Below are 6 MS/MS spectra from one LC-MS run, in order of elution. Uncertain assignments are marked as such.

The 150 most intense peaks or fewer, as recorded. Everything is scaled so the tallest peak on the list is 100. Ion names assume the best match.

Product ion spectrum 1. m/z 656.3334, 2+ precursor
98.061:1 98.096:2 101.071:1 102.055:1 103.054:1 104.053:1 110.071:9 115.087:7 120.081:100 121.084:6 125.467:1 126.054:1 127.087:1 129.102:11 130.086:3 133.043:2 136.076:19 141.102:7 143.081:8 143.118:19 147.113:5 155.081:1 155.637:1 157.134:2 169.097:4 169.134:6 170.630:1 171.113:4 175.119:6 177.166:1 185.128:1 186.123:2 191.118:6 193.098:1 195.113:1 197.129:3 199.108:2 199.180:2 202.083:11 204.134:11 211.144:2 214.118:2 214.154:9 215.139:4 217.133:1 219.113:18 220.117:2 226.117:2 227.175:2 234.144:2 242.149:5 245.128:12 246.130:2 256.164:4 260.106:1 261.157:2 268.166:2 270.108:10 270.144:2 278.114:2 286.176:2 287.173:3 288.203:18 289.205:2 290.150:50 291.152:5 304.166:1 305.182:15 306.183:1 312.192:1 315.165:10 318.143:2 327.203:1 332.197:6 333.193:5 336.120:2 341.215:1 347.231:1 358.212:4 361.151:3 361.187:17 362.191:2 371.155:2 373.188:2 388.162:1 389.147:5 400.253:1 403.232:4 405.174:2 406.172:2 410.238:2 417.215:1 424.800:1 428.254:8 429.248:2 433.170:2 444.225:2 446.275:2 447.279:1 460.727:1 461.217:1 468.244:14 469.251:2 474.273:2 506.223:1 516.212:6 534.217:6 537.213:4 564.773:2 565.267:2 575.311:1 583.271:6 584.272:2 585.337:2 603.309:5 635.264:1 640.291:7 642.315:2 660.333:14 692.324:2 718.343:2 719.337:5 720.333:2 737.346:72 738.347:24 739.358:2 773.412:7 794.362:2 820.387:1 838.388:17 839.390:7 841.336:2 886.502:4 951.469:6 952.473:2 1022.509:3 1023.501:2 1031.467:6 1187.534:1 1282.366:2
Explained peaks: none made
Peptide: unassigned

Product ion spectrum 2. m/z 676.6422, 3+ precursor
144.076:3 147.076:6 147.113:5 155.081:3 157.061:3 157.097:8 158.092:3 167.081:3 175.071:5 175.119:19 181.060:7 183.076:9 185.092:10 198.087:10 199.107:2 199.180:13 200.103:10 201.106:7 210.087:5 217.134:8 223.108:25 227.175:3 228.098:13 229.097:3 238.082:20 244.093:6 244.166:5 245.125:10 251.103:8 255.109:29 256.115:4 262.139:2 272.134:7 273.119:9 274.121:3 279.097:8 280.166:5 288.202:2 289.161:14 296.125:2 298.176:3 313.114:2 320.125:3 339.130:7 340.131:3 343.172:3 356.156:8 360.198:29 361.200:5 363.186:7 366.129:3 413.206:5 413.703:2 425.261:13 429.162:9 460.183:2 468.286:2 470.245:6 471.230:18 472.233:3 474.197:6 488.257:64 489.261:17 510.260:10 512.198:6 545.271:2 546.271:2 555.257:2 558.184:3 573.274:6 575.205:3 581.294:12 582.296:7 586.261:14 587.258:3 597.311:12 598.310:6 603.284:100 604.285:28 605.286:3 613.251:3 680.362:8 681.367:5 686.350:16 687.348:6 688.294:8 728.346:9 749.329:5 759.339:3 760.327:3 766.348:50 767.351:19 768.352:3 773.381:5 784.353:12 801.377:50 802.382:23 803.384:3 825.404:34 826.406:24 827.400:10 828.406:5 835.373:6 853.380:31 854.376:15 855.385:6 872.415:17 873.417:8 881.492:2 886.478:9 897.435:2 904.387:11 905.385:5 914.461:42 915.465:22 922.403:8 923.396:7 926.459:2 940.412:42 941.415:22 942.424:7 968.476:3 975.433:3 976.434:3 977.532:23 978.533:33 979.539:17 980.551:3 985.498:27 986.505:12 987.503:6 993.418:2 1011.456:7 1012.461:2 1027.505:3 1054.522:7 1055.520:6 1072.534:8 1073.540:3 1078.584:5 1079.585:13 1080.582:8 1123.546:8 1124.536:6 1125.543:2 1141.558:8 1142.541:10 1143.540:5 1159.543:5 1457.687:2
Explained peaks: y1 +R at 175.119 | y2 +L at 288.202 | y3 +H at 425.261 | y5 +GD at 597.311 | y6 +M at 728.346 | y7 +P at 825.404 | y7++ at 413.206 | y8 +T at 926.459 | y9 +T at 1027.505 | y10 +D at 1142.541 | b2 +VG at 157.097 | b6 at 573.274 | y1-NH3 at 158.092 | y4-NH3++ at 262.139 | b6-H2O at 555.257 | a6 at 545.271 | y5 M+1 at 598.310 | y7 M+1 at 826.406 | y10 M+1 at 1143.540
Peptide: VGN(+0.98)GPFPSEDTTPMGDHLR
Confidence: 0.85

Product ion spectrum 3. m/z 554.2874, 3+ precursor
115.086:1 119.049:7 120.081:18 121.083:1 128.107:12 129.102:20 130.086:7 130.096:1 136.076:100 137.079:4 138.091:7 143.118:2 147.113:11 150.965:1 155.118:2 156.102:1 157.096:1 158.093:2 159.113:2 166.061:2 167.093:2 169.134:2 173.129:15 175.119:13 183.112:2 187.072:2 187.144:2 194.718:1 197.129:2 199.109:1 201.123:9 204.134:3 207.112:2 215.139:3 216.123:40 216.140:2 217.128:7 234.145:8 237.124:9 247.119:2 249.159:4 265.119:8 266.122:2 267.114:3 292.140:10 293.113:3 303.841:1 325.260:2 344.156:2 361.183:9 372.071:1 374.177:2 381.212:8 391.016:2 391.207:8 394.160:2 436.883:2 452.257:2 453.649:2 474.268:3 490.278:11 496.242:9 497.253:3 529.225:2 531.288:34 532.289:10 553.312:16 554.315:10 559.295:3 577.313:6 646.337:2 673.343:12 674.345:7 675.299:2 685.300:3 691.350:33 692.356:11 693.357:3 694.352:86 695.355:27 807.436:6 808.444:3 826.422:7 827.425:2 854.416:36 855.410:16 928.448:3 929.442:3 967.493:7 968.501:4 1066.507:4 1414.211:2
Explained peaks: y1 +R at 175.119 | y3 +GE at 361.183 | y4 +L at 474.268 | y5 +G at 531.288 | y6 +Y at 694.352 | y7 +I at 807.436 | b2 +(+57.02)-HP at 292.140 | b3 +V at 391.207 | b4 +V at 490.278 | b5 +S at 577.313 | b6 +N at 691.350 | b7 +Y at 854.416 | b8 +I at 967.493 | y1-NH3 at 158.093 | y3-NH3 at 344.156 | b5-H2O at 559.295 | b6-H2O at 673.343 | a1 at 167.093 | a7 at 826.422 | internal PV-CO at 169.134 | internal GE at 187.072 | internal PV at 197.129 | immonium Y at 136.076 | immonium Y M+1 at 137.079 | y5 M+1 at 532.289 | b6-H2O M+1 at 674.345 | b6 M+1 at 692.356 | b6 M+2 at 693.357 | y6 M+1 at 695.355 | y7 M+1 at 808.444 | a7 M+1 at 827.425 | b8 M+1 at 968.501
Peptide: (+57.02)-HPVVSNYIYGLGER
Confidence: 0.55
Could also be: H(+57.02)PVVSNYIYGLGER, 0.15
The peaks do not settle the modification site.

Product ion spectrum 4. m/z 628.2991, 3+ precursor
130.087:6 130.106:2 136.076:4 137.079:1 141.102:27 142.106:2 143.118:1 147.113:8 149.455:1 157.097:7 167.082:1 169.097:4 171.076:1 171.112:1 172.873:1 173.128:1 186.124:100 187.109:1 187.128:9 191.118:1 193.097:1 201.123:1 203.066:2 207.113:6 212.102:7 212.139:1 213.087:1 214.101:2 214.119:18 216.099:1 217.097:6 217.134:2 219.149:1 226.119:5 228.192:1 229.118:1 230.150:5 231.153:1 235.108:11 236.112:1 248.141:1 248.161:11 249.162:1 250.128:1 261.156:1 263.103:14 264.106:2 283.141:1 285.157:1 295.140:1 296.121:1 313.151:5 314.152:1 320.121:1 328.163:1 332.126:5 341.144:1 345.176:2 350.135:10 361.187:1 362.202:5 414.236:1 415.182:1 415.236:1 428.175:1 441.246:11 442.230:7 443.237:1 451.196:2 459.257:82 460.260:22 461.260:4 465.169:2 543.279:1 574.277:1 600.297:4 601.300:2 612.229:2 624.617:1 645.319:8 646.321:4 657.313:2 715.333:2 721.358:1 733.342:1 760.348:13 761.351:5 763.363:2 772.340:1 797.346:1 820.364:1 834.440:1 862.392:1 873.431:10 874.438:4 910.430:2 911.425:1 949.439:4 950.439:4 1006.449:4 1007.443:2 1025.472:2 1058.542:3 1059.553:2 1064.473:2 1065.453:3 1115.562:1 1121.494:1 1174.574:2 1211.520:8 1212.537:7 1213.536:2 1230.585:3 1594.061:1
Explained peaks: y1 +K at 147.113 | y2 +T at 248.161 | y3 +N at 362.202 | y4 +P at 459.257 | y5 +D at 574.277 | y6 +A at 645.319 | y7 +D at 760.348 | y8 +I at 873.431 | y10 +GK at 1058.542 | b2 +(+57.02)-GV at 214.119 | b3 +F at 361.187 | y1-NH3 at 130.087 | y2-H2O at 230.150 | y3-NH3 at 345.176 | y4-H2O at 441.246 | y4-NH3 at 442.230 | a2 at 186.124 | internal ID-CO at 201.123 | internal DS at 203.066 | internal SF-CO at 207.113 | internal PN at 212.102 | internal DP at 213.087 | internal NT at 216.099 | internal SF-H2O at 217.097 | internal ID at 229.118 | internal SF at 235.108 | internal FD at 263.103 | internal PNT-H2O at 295.140 | internal PNT at 313.151 | internal FDG at 320.121 | internal FDS-H2O at 332.126 | internal FDS at 350.135 | internal DGKI at 414.236 | internal IDAD at 415.182 | internal DPNT at 428.175 | a2 M+1 at 187.128 | y2-H2O M+1 at 231.153 | internal SF M+1 at 236.112 | y2 M+1 at 249.162 | internal FD M+1 at 264.106 | internal PNT M+1 at 314.152 | y4-NH3 M+1 at 443.237 | y4 M+1 at 460.260 | y4 M+2 at 461.260 | y6 M+1 at 646.321 | y7 M+1 at 761.351 | y8 M+1 at 874.438 | y10 M+1 at 1059.553
Peptide: (+57.02)-GVFDSFDGKIDADPNTK
Confidence: 0.70

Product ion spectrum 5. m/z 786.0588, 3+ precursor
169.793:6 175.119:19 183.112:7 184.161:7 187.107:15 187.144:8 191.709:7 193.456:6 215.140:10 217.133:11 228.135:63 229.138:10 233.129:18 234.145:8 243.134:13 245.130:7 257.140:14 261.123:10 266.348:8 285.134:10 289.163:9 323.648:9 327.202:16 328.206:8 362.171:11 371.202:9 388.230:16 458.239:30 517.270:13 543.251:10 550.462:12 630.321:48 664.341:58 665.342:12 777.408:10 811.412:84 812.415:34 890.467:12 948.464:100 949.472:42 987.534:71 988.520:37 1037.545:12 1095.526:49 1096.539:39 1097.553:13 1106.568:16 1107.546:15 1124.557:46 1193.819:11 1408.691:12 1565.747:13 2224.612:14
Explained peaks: y1 +R at 175.119 | y2 +N at 289.163 | y3 +V at 388.230 | y4 +E at 517.270 | y5 +F at 664.341 | y6 +F at 811.412 | y7 +H at 948.464 | y8 +F at 1095.526 | b5 at 543.251 | b10 at 1037.545 | b11 +S at 1124.557 | b13 +HF at 1408.691 | y3-NH3 at 371.202 | b11-H2O at 1106.568 | b11-NH3 at 1107.546 | a2 at 187.107 | internal VQ at 228.135 | internal HF-CO at 257.140 | internal HF at 285.134 | internal VQ M+1 at 229.138 | y5 M+1 at 665.342 | y6 M+1 at 812.415 | y7 M+1 at 949.472
Peptide: N(+0.98)VGDRPVQIGSHFHFFEVNR
Confidence: 0.95

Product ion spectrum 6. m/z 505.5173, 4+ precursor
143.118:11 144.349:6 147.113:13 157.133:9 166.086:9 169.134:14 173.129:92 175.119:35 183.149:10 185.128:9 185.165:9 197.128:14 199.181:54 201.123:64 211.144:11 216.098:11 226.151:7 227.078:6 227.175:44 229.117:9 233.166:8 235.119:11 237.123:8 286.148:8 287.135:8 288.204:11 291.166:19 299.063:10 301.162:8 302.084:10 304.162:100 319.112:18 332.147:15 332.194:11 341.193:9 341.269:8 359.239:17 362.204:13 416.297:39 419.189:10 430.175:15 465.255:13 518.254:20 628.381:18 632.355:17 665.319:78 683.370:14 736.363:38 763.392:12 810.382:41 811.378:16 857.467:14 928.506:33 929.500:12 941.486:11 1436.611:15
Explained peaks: y1 +R at 175.119 | y2 +E at 304.162 | y3 +D at 419.189 | y4 +V at 518.254 | y5 +F at 665.319 | y6 +A at 736.363 | b2 +(+57.02)-HH at 332.147 | b7 at 857.467 | b8 +A at 928.506 | y2-H2O at 286.148 | y2-NH3 at 287.135
Peptide: (+57.02)-HHLIGLEAINQAFVDER
Confidence: 0.40
Could also be: HH(+57.02)LIGLEAINQAFVDER, 0.15; H(+57.02)HLIGLEAINQAFVDER, 0.15
The peaks do not settle the modification site.

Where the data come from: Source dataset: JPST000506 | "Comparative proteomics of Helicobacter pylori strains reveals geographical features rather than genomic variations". The sample: organism: Helicobacter pylori. Proteins were cut into peptides with trypsin.